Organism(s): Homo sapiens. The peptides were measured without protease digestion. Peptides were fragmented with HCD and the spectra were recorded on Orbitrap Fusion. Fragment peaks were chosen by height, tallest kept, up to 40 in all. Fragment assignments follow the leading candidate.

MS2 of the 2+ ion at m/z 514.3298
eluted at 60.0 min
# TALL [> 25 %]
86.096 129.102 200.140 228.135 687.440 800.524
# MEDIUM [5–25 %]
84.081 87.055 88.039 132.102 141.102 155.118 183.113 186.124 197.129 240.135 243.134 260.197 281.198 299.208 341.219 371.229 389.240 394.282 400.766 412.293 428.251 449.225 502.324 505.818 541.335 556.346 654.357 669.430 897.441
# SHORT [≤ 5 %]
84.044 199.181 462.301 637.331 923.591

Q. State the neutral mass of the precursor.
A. Multiplying (m/z − 1.00728) by 2 gives a neutral mass of 1026.645 Da.

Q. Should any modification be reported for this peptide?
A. The answer is no.

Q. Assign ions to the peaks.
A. 132.102 -> y1, 260.197 -> y2, 389.240 -> y3, 502.324 -> y4, 687.440 -> y6, 800.524 -> y7, 400.766 -> y7++, 228.135 -> b2, 341.219 -> b3, 371.229 -> y3-H2O, 669.430 -> y6-H2O, 87.055 -> a1, 200.140 -> a2, 505.818 -> precursor-NH3++, 186.124 -> internal GK, 243.134 -> internal IE, 299.208 -> internal IGK, 412.293 -> internal LIGK, 428.251 -> internal GKIE, 84.044 -> imm E-H2O, 84.081 -> imm K-NH3, 86.096 -> imm L/I

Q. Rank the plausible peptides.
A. NLIGKIEKL (very high)